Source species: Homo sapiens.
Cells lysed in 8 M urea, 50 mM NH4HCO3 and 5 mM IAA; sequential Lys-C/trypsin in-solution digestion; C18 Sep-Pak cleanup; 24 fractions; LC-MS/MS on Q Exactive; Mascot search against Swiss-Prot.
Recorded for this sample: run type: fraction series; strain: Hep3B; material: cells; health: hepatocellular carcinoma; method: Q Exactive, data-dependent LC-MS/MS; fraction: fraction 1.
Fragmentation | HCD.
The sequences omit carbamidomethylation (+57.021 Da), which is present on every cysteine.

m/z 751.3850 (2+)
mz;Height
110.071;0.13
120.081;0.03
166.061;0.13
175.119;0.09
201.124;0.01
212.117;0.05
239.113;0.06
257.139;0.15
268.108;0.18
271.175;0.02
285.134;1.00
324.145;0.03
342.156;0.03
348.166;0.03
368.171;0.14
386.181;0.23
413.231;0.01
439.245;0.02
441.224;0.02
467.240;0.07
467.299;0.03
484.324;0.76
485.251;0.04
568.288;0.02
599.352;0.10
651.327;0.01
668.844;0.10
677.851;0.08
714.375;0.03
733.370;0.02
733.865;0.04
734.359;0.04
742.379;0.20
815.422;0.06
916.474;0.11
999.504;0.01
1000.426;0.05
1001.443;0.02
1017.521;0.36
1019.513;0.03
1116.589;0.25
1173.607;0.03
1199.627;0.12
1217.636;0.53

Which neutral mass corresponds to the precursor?
Take the m/z, subtract 1.00728, multiply what remains by 2, and you get 1500.755 Da.

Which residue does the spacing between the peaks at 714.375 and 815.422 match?
Gap of 101.047 observed, consistent with residue mass 101.048 for threonine (T).

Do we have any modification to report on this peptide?
The answer is no.

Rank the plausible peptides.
{"FHTVTTTDDPVIR": 0.99}

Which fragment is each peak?
285.13 = b2 | 484.32 = y4 | 1217.64 = y11 | 1017.52 = y9 | 1116.59 = y10 | 386.18 = b3 | 742.38 = prec-H2O^2 | 257.14 = a2 | 368.17 = b3-H2O | 110.07 = H immonium | 1199.63 = y11-H2O | 916.47 = y8 | 599.35 = y5 | 668.84 = y12-H2O^2 | 175.12 = y1 | 677.85 = y12^2 | 467.24 = b4-H2O | 815.42 = y7 | 239.11 = internal HT | 485.25 = b4 | 714.38 = y6 | 120.08 = F immonium | 467.30 = y4-NH3 | 568.29 = b5-H2O | 271.18 = y2-NH3 | 999.50 = y9-H2O | 201.12 = internal TV

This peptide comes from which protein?
Eukaryotic translation initiation factor 3 subunit D (EIF3D, O15371), residues 224 to 236.

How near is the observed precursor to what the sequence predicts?
Calculated m/z: 751.3859; error: -1.2 ppm.